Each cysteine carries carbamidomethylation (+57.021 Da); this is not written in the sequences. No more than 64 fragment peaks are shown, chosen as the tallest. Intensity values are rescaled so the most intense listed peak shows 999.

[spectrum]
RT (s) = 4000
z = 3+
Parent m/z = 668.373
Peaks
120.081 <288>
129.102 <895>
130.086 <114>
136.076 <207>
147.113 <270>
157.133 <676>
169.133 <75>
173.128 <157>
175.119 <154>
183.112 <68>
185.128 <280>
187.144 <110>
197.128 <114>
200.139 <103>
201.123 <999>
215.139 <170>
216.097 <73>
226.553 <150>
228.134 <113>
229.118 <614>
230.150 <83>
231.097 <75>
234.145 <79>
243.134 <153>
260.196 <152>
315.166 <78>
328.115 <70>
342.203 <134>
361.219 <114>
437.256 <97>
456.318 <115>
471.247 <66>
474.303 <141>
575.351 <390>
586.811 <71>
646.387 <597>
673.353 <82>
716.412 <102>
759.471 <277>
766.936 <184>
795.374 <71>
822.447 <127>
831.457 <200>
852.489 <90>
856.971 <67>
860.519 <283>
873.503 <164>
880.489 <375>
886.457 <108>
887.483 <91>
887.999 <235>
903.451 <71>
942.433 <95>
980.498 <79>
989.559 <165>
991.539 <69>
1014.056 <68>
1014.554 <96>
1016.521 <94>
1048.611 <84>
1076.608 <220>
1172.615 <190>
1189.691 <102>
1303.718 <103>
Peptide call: DLLETKADKETLATLVSR (confidence 0.99)
Modified residues: none | Share of listed intensity explained: 58% | Source protein: S-layer protein (Ferpe_1923, H9UEM9) | Species: Fervidobacterium pennivorans | Precursor neutral mass: 2002.097 Da
Ion assignments:
  201.123 a(2)
  157.133 int(LA-CO)
  229.118 b(2)
  646.387 y(6)
  575.351 y(5)
  860.519 y(8)
  185.128 int(LA)
  759.471 y(7)
  887.999 y(16)^2
  831.457 y(15)^2
  766.936 y(14)^2
  215.139 int(TL)
  989.559 y(9)
  175.119 y(1)
  243.134 int(LE)
  474.303 y(4)
  342.203 b(3)
  822.447 y(15)-H2O^2
  361.219 y(3)
  197.128 int(TL-H2O)
  187.144 int(TL-CO)
  886.457 b(8)
  200.139 int(KA)
  1303.718 y(12)
  716.412 y(13)^2
  1014.554 b(9)
  230.150 int(TK)
  315.166 int(KAD)
  231.097 int(ET)
  471.247 b(4)

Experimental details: In terms of species, the sample is from Fervidobacterium pennivorans DSM 9078. Recorded for this sample: strain: DSM 9078; genome: CP003260. The peptides result from digestion with trypsin. The data come from Orbitrap Exploris 480.